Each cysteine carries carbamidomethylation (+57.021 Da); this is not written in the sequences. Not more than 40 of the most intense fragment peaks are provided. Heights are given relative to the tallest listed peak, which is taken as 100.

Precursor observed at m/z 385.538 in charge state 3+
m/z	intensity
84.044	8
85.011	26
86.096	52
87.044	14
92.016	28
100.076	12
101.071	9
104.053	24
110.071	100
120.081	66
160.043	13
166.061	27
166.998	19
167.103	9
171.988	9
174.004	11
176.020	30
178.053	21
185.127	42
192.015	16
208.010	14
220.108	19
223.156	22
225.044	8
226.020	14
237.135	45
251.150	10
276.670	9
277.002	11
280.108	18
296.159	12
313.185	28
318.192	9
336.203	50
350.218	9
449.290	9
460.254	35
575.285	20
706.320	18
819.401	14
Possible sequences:
- VVHIMDFQR(+10) (prob. 0.90)
- VHVIMDFQR(+10) (prob. 0.10)
Modified residues: a heavy SILAC label on R9; Molecular formula: C45[13C]6H81N11[15N]4O13S; Monoisotopic mass: 1153.5942 Da; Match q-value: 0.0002; Protein match: Matrin-3 (MATR3, P43243); Protein positions: 399-407; Measured neutral mass: 1153.592 Da; Residues the ladder does not order: V1-H3
Fragment assignments for the first candidate:
Q-NH3 immonium: 84.044
L/I immonium: 86.096
Q immonium: 101.071
M immonium: 104.053
H immonium: 110.071
F immonium: 120.081
y1+: 185.127
int HI-CO: 223.156
int VH: 237.135
int HI: 251.150
y2-NH3+: 296.159
y2+: 313.185
b3-H2O+: 318.192
b3+: 336.203
int VHI: 350.218
b4+: 449.290
y3+: 460.254
y4+: 575.285
y5+: 706.320
y6+: 819.401

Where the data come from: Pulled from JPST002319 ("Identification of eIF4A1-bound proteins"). The sample material stems from Homo sapiens. Experimental condition: strain: HEK293; material: cells; extract: streptavidin pulldown; silac mix: light naive cells vs heavy SBP-tagged eIF4A1-expressing cells. Cleaved with trypsin. The instrument used was Q Exactive.